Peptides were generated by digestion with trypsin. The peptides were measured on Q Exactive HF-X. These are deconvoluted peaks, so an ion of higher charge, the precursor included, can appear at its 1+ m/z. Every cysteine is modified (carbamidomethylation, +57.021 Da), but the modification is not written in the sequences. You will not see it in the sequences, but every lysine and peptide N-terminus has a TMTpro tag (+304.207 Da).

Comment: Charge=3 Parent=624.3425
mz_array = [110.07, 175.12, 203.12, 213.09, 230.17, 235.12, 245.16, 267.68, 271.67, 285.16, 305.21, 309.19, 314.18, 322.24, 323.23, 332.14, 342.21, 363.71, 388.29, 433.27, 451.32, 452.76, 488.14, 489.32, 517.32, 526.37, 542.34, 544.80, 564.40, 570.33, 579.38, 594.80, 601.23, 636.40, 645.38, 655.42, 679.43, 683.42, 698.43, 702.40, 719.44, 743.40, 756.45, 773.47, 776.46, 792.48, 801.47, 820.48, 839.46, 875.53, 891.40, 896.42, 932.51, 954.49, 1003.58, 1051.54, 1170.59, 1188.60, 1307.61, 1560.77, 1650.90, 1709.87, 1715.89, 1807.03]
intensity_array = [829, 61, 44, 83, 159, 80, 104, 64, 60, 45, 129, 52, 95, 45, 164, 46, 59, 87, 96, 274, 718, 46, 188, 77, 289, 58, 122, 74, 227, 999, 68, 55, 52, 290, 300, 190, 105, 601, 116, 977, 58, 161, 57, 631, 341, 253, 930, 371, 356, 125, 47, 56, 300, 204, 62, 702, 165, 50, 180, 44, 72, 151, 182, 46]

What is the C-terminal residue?
Lysine, K.

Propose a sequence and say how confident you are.
QHIHPDCDIK - confident

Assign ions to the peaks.
110.07 immonium H, 213.09 internal-PD, 235.12 internal-HP, 305.21 cleaved tag, 342.21 b3 2+, 433.27 b1, 451.32 y1, 488.14 internal-PDCD, 542.34 a2, 564.40 y2, 570.33 b2, 594.80 y7 2+, 601.23 internal-PDCDI, 655.42 a3, 679.43 y3, 683.42 b3, 792.48 a4, 820.48 b4, 839.46 y4, 954.49 y5, 1051.54 y6, 1170.59 y7-H2O, 1188.60 y7, 1307.61 b8

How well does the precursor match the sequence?
The calculated m/z is 624.3412, so the error is +2.1 ppm.